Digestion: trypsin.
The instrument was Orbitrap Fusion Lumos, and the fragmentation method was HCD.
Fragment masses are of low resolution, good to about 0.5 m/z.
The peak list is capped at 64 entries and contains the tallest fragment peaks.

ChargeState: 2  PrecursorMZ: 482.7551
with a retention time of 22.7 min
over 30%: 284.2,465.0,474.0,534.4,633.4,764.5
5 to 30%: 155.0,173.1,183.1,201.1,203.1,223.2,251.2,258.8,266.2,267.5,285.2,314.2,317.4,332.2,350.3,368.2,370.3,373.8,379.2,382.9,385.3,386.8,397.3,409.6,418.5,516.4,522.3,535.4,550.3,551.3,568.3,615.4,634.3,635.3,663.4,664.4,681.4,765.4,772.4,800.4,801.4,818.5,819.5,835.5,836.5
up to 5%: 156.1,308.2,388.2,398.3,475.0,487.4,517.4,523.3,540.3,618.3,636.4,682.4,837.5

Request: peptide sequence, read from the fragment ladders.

Precursor neutral mass is 963.496 Da (m/z 482.7551, charge state 2+).

y series read C-terminus first; origin at water plus a proton (19.018):
y2 284.2: +265.2 = a gap, perhaps H + K/Q
y3 397.3: +113.1 = L/I
y4 534.4: +137.1 = H
y5 633.4: +99.0 = V
y6 764.5: +131.1 = M
y7 835.5: +71.0 = A
The last y ion falls 129.0 short of MH+, which corresponds to E

b ions: N-terminus first, starting mass one proton (1.007):
b2 201.1: +200.1 = a gap, perhaps A + E, or C + P, or L/I + S, or T + V
b3 332.2: +131.1 = M
b5 568.3: +236.1 = a gap, perhaps H + V
b6 681.4: +113.1 = L/I
MH+ minus water minus the last b ion: 265.1 = a gap, perhaps H + K/Q

Together the steps give EAMVHL[gap 265.2], with each open stretch written as its mass. Mass does not tell L from I, so L stands for either.

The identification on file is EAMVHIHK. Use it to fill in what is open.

265.2: HK, 265.154 by calculation
Whole peptide: calculated 963.496 Da, measured 963.496.

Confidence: 0.99
Labelled peaks:
284.2: y2
397.3: y3
534.4: y4
633.4: y5
317.4: y5^2
764.5: y6
382.9: y6^2
835.5: y7
418.5: y7^2
201.1: b2
332.2: b3
568.3: b5
681.4: b6
266.2: y2-H2O
379.2: y3-H2O
615.4: y5-H2O
183.1: b2-H2O
314.2: b3-H2O
550.3: b5-H2O
663.4: b6-H2O
800.4: b7-H2O
173.1: a2
540.3: a5
818.5: b7 or y7-NH3
474.0: prec-H2O^2
398.3: y3+i
535.4: y4+i
551.3: b5-H2O+i
634.3: y5+i
664.4: b6-H2O+i
682.4: b6+i
765.4: y6+i